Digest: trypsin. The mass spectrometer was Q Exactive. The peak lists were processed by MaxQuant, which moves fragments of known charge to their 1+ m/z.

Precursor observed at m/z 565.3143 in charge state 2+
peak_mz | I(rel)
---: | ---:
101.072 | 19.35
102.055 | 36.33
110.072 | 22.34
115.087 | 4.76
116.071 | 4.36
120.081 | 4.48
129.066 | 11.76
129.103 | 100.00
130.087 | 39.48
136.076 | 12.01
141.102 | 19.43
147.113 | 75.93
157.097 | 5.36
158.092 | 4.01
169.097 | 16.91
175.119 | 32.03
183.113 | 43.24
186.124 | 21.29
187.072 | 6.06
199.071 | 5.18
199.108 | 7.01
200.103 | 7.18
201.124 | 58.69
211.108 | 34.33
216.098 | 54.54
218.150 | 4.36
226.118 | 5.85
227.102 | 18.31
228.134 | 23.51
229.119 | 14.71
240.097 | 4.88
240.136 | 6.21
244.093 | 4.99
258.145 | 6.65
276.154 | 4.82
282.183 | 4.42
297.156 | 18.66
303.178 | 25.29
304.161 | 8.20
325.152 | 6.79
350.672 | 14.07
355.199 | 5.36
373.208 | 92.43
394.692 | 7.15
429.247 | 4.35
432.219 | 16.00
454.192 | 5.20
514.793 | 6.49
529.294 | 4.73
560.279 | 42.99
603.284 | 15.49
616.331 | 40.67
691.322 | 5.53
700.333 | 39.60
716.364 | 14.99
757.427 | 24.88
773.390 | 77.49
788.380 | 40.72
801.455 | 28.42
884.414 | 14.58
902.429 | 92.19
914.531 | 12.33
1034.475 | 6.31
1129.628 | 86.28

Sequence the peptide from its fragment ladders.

The precursor ion at m/z 565.3143 carries charge 2+, so its neutral mass is 1128.614 Da.

y series | from C-terminus | start H2O + H+ (19.018):
y1 147.113: +128.095 = K
y2 276.154: +129.041 = E
y3 373.208: +97.054 = P
y ion 529.294: +156.086 = perhaps R, or G + V (order unknown)
y ion 616.331: +87.037 = S
y ion 801.455: +185.124 = K(+57.02)
y ion 914.531: +113.076 = L/I
Spacing between the final y ion and MH+: 215.09 = perhaps N + T, or Q + S (order unknown)

We read the b series from the N-terminus, starting from a proton (1.007):
b2 216.098: +215.091 = perhaps N + T, or Q + S (order unknown)
b ion 757.427: +541.329 = unidentified residues
How far from the last b ion to MH+ minus water? 354.18 = unidentified residues

These steps get as far as [215.091]LK(cam)S[156.086]PEK, leaving the gaps open. Leu and Ile weigh the same, so both are written L.

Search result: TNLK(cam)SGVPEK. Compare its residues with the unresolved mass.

TN accounts for the 215.091 gap (calc. 215.091).
GV accounts for the 156.086 gap (calc. 156.090).
Calculated mass 1128.614 Da; observed 1128.614 Da.

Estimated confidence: probable, 90%
Peak annotations: 129.103 = y1-H2O | 373.208 = y3 | 1129.628 = parent | 147.113 = y1 | 216.098 = b2 | 616.331 = y6 | 130.087 = y1-NH3 | 102.055 = immonium E | 801.455 = y7 | 757.427 = b7 | 914.531 = y8 | 258.145 = y2-H2O | 514.793 = y9(2+) | 355.199 = y3-H2O | 199.071 = b2-NH3 | 276.154 = y2 | 529.294 = y5 | 429.247 = int. K(cam)SGV